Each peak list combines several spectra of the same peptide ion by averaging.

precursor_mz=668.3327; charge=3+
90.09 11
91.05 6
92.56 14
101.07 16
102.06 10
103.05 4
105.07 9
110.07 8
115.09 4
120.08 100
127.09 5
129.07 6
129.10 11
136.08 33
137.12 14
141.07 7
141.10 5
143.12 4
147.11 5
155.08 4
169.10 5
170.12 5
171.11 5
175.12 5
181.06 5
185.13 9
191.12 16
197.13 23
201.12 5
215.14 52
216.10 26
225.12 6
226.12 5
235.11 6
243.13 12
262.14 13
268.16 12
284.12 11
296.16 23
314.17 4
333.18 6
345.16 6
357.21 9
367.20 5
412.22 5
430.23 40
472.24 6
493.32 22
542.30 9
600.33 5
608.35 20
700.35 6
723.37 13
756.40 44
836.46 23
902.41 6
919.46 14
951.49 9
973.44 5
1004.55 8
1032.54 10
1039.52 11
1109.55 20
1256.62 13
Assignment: ELAAFSQFASDLDDATR[Label:13C(6)15N(4)]K[Label:13C(6)15N(2)] (confidence 0.99)
Formula: C74[13C]12H133N17[15N]6O31 | Explained intensity: 43% | Protein match: ATP synthase subunit alpha (atpA, P0ABB0) | Order taken from the database: E1-L2, A4-Q7, A9-S10, A15-K18
Annotated peaks: 120.08 Imm-F; 215.14 a2; 296.16 b3-H2O; 836.46 y7; 493.32 y4; 608.35 y5; 1109.55 y10; 101.07 Imm-Q; 137.12 y1-H2O; 723.37 y6; 1256.62 y11; 243.13 b2; 102.06 a1; 951.49 y8; 225.12 b2-H2O; 367.20 b4-H2O; 314.17 b3

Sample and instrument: Sample: Escherichia coli. Frag. method: HCD.